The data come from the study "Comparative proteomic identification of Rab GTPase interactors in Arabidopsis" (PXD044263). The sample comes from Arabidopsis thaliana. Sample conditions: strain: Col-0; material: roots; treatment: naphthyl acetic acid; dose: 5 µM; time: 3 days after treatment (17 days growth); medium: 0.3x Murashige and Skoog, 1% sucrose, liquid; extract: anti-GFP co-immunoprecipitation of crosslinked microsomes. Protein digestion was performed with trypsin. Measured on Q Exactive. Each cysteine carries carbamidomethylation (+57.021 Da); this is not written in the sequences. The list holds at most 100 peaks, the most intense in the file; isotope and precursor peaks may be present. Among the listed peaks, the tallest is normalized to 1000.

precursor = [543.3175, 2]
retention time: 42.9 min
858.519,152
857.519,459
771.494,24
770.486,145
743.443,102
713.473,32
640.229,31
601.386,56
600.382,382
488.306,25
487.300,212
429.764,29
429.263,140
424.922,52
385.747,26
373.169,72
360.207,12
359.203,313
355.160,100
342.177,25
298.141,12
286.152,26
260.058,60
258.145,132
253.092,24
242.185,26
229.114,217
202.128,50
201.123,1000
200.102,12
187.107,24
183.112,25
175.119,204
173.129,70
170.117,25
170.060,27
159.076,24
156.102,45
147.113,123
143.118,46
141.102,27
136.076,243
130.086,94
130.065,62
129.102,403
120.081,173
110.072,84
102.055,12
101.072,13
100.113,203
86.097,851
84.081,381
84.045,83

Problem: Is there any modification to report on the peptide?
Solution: None.

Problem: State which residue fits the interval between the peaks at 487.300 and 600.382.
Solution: That is a gap of 113.082, so it matches leucine or isoleucine (L/I) (residue mass 113.084).

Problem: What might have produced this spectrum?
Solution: DISGIIKPSR (prob. 0.99)

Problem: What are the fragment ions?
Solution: imm(K-17) 84.081, imm(L/I) 86.097, y1 175.119, a2 201.123, a2 isotope 202.128, b2 229.114, int. IK 242.185, int. ISG 258.145, b3-18 298.141, y3-17 342.177, b4-18 355.160, y3 359.203, y3 isotope 360.207, b4 373.169, y7(2+) 385.747, y8(2+) 429.263, y8(2+) isotope 429.764, y4 487.300, y4 isotope 488.306, y5 600.382, y5 isotope 601.386, y6 713.473, y7 770.486, y7 isotope 771.494, y8 857.519, y8 isotope 858.519

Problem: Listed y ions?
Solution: y1, y3, y4, y5, y6, y7 and y8.

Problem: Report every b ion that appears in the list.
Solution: b2 and b4.

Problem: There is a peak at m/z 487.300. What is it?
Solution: m/z: 487.300 | Ion: y4 | Description: the last 4 residues (KPSR), charge 1+

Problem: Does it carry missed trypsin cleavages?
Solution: No missed sites.